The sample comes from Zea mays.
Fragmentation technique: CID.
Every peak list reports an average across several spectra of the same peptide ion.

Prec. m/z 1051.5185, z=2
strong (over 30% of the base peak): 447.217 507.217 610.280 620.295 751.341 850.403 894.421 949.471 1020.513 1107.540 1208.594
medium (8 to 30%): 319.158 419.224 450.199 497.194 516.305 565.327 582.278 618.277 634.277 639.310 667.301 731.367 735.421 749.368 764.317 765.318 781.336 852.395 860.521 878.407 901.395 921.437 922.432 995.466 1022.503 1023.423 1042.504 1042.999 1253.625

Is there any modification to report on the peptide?
No, nothing to report.

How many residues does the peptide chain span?
A total of 20 residues.

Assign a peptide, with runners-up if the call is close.
IFGEYGNITSAVVMIGMDGK
Probability: 99%

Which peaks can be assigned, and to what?
319.158 is y(3), 450.199 is y(4), 507.217 is y(5), 620.295 is y(6), 751.341 is y(7), 850.403 is y(8), 949.471 is y(9), 1020.513 is y(10), 1107.540 is y(11), 1208.594 is y(12), 921.437 is y(18) 2+, 447.217 is b(4), 610.280 is b(5), 667.301 is b(6), 781.336 is b(7), 894.421 is b(8), 995.466 is b(9), 764.317 is b(7)-NH3, 419.224 is a(4), 582.278 is a(5), 639.310 is a(6), 1042.504 is parent-H2O 2+, 1042.999 is parent-NH3 2+, 497.194 is int. FGEY